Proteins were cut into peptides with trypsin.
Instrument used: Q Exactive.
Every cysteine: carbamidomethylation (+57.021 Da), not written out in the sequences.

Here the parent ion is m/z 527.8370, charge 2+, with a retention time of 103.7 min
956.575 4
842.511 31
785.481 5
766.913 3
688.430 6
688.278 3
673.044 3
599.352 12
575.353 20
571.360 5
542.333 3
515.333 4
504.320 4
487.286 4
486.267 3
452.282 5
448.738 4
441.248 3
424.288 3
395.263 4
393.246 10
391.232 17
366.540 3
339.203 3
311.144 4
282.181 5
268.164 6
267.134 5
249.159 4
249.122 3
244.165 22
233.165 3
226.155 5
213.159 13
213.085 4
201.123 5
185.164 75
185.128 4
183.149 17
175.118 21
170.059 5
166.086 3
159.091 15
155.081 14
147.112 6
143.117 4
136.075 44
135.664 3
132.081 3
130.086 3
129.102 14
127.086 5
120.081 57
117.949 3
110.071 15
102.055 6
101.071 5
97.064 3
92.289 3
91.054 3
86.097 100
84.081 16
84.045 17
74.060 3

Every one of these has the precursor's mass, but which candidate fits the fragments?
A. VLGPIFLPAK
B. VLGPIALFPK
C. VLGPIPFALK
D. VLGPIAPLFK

Answer: B

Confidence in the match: 0.99
Annotated peaks:
Imm-K-NH3: 84.081
Imm-L/I: 86.097
Imm-F: 120.081
int. GP-CO: 127.086
y1-H2O: 129.102
y1-NH3: 130.086
y1: 147.112
int. GP: 155.081
int. IA: 185.128
a2: 185.164
b2: 213.159
y2-H2O: 226.155
y2: 244.165
int. LGP: 268.164
int. PIA: 282.181
int. GPIA: 339.203
y3: 391.232
y7++: 393.246
int. PIAL: 395.263
y4-NH3: 487.286
y4: 504.320
int. PIALF: 542.333
y5: 575.353
y6: 688.430
y7: 785.481
y8: 842.511